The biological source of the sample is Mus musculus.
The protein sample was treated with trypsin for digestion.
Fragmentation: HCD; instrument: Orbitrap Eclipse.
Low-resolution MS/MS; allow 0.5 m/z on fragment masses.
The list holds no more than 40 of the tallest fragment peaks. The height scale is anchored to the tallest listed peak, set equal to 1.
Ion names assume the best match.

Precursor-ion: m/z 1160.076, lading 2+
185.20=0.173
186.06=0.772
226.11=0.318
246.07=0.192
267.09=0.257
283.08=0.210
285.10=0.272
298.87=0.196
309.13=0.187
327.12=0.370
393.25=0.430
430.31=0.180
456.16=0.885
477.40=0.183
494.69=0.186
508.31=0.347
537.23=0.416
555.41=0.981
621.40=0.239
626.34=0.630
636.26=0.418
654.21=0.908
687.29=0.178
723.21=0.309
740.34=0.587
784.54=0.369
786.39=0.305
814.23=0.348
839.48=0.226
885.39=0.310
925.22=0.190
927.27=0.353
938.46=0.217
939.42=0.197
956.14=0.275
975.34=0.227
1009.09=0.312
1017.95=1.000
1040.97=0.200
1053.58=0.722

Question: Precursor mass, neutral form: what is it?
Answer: Applying (m/z − 1.00728) × 2 yields 2318.137 Da.

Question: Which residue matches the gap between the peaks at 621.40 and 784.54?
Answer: The observed gap, 163.14, agrees with the residue mass of tyrosine (Y), 163.06.

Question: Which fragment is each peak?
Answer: 246.07 (y2); 393.25 (y3); 508.31 (y4); 621.40 (y5); 784.54 (y6); 1053.58 (y9); 1017.95 (y19^2); 186.06 (b2); 285.10 (b3); 740.34 (b8); 839.48 (b9); 925.22 (y17-H2O^2); 267.09 (b3-H2O); 938.46 (b10 or y8-H2O)

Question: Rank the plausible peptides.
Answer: ANVPAGTEVVC(+57.02)APPTAYIDFAR
Probability correct: 99%

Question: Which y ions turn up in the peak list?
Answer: y2, y3, y4, y5, y6, y9 and y19.

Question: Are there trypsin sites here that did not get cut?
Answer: Missed sites: 0.